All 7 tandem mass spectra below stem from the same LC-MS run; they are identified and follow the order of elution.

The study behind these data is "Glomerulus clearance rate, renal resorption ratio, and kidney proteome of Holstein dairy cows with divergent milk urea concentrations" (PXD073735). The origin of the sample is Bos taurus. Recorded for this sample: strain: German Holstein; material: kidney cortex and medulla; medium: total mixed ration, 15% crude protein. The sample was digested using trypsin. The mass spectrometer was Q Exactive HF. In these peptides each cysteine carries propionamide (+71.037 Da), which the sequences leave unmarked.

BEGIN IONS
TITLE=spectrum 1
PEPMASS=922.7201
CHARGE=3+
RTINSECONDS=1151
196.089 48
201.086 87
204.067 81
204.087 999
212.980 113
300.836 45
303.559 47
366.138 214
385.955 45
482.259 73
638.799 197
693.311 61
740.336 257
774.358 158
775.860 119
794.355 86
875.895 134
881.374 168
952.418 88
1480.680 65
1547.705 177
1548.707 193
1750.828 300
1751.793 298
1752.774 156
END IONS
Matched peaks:
693.311 → y_6
794.355 → y_7
881.374 → y_8
952.418 → y_9
638.799 → y_12 2+
201.086 → b_2
482.259 → b_5
204.087 → HexNAc
366.138 → HexHexNAc
774.358 → Y0 2+
875.895 → Y1 2+
1547.705 → Y0
1750.828 → Y1
1548.707 → Y0 isotope
Possible peptides:
- AEAPLN(HexNAc2Hex5)ASTSDQSEK at M+2 | 90%
Molecular formula: C108H178N20O63 | Bond coverage: 7 of 14 | Source protein: Hypoxia up-regulated protein 1 (HYOU1, A0A3Q1MJM1) | Residues: 973-987 | Observed mass: 2765.138 Da (M+2 peak)

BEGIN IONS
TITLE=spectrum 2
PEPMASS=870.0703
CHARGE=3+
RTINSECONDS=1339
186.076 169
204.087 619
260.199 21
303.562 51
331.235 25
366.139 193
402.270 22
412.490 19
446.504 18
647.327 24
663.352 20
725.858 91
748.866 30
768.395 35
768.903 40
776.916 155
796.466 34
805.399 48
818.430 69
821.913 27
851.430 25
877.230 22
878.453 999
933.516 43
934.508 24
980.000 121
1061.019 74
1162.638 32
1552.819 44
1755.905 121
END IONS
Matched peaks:
260.199 → y_2
331.235 → y_3
402.270 → y_4
796.466 → y_8
933.516 → y_9
1162.638 → y_11
663.352 → y_12 2+
647.327 → b_12 2+
186.076 → HexNAc-H2O
204.087 → HexNAc
366.139 → HexHexNAc
776.916 → Y0 2+
878.453 → Y1 2+
980.000 → Y2 2+
1061.019 → Y3 2+
1552.819 → Y0
1755.905 → Y1
Possible peptides:
- LN(HexNAc2Hex4)YTQHSGHLAALK at M+1 | 90%
Molecular formula: C109H175N23O50 | Bond coverage: 7 of 13 | Source protein: Aminopeptidase N (ANPEP, P79098) | Residues: 124-137 | Observed mass: 2607.189 Da (M+1 peak)

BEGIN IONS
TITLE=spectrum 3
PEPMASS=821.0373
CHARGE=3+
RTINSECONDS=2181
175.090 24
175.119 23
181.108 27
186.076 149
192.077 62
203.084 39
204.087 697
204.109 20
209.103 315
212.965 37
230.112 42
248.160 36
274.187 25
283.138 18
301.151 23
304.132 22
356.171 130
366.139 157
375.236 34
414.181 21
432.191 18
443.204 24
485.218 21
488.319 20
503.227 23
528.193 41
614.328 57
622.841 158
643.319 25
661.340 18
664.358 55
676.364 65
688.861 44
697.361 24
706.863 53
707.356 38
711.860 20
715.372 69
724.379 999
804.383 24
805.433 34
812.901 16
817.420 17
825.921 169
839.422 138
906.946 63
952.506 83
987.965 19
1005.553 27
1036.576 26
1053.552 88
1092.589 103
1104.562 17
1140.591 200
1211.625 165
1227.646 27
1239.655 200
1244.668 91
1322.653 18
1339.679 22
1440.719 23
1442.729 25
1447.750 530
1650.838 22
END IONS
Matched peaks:
175.119 → y_1
274.187 → y_2
375.236 → y_3
488.319 → y_4
1036.576 → y_9
209.103 → b_2
356.171 → b_3
443.204 → b_4
643.319 → b_6
181.108 → a_2
186.076 → HexNAc-H2O
204.087 → HexNAc
366.139 → HexHexNAc
528.193 → Hex2HexNAc
622.841 → Y0 2+
724.379 → Y1 2+
825.921 → Y2 2+
906.946 → Y3 2+
987.965 → Y4 2+
1244.668 → Y0
1447.750 → Y1
1650.838 → Y2
Possible peptides:
- AHFSSLN(HexNAc2Hex5)LTVR | 90%
Molecular formula: C101H165N19O51 | Bond coverage: 8 of 10 | Source protein: Integrin alpha-1 (ITGA1, F1MMN6) | Residues: 1096-1106 | Observed mass: 2460.090 Da

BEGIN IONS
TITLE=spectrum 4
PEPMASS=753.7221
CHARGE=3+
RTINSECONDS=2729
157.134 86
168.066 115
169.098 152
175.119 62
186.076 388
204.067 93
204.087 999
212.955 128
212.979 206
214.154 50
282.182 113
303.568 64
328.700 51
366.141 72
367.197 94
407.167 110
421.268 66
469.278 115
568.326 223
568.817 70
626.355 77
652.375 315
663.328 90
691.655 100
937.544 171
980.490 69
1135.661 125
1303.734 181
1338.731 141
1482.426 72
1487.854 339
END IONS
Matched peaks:
175.119 → y_1
626.355 → y_6
937.544 → y_9
469.278 → y_9 2+
1135.661 → y_11
568.326 → y_11 2+
1303.734 → y_13
652.375 → y_13 2+
282.182 → b_3
157.134 → a_2
168.066 → HexNAc-2H2O
186.076 → HexNAc-H2O
204.087 → HexNAc
366.141 → HexHexNAc
1487.854 → Y0
169.098 → int. PA
367.197 → int. PAPT
Possible peptides:
- ALPAPTPTLAPVPSR plus O-linked sugar of composition HexNAc3Hex1 (+771.291 Da), site not determined | 90%
Observed mass: 2258.144 Da

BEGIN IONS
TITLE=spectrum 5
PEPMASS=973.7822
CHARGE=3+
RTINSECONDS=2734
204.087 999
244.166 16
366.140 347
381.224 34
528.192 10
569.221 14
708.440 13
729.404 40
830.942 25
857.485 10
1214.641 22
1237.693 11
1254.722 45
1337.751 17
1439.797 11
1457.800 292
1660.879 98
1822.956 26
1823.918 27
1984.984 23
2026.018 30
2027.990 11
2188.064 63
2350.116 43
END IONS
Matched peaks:
244.166 → y_2
381.224 → y_3
708.440 → y_6
857.485 → b_8-NH3
204.087 → HexNAc
366.140 → HexHexNAc
528.192 → Hex2HexNAc
729.404 → Y1 2+
830.942 → Y2 2+
1254.722 → Y0
1457.800 → Y1
1660.879 → Y2
1822.956 → Y3
1984.984 → Y4
Possible peptides:
- ATFN(HexNAc5Hex4)ITLIHPK at M+1 | 90%
Molecular formula: C123H200N20O60 | Bond coverage: 3 of 10 | Observed mass: 2918.325 Da (M+1 peak)

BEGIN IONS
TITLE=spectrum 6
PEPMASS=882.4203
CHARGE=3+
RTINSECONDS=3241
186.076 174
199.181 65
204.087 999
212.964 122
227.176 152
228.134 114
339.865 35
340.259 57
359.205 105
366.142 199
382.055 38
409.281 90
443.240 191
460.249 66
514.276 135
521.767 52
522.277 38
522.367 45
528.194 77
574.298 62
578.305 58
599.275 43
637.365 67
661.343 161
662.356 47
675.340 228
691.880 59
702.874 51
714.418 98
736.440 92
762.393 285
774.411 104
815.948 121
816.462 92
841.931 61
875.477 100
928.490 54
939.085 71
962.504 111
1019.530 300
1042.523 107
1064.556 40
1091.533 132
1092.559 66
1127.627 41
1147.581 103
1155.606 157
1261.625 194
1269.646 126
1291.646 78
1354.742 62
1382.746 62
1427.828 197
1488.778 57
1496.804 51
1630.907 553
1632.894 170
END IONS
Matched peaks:
359.205 → y_3
460.249 → y_4
574.298 → y_5
675.340 → y_6
774.411 → y_7
227.176 → b_2
340.259 → b_3
409.281 → b_4-H2O
522.367 → b_5-H2O
199.181 → a_2
186.076 → HexNAc-H2O
204.087 → HexNAc
366.142 → HexHexNAc
528.194 → Hex2HexNAc
714.418 → Y0 2+
815.948 → Y1 2+
1427.828 → Y0
1630.907 → Y1
228.134 → int. IN
Possible peptides:
- LLLSIN(HexNAc2Hex5)VTNTPSR at M+1 | 90%
Molecular formula: C108H186N20O55 | Bond coverage: 7 of 12 | Source protein: Integrin alpha-3 (ITGA3, F1MMS9) | Residues: 650-662 | Observed mass: 2644.239 Da (M+1 peak)

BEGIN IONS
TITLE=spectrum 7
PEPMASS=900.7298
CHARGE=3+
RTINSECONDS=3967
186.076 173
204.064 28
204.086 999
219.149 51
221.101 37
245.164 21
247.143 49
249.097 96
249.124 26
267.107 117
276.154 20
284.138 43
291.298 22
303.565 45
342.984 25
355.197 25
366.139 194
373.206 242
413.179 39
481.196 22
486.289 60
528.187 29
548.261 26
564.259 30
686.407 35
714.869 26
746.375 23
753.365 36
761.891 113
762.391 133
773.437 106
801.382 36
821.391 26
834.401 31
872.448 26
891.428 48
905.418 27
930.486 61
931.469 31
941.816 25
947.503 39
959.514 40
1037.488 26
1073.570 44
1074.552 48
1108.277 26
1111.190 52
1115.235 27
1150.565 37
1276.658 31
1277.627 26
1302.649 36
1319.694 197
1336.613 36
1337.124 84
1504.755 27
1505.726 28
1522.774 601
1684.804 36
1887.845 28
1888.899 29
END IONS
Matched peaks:
276.154 → y_2
373.206 → y_3
486.289 → y_4
686.407 → y_6
773.437 → y_7
959.514 → y_8
1073.570 → y_9
247.143 → b_2
834.401 → b_7
947.503 → b_8
355.197 → y_3-H2O
219.149 → a_2
186.076 → HexNAc-H2O
204.086 → HexNAc
366.139 → HexHexNAc
528.187 → Hex2HexNAc
761.891 → Y1 2+
1319.694 → Y0
1522.774 → Y1
762.391 → Y1 2+ isotope
Possible peptides:
- FVN(HexNAc2Hex6)WSSLLPEK at M+2 | 90%
Molecular formula: C115H180N16O57 | Bond coverage: 7 of 10 | Source protein: Arylacetamide deacetylase (AADAC, Q0P5B7) | Residues: 280-290 | Observed mass: 2699.168 Da (M+2 peak)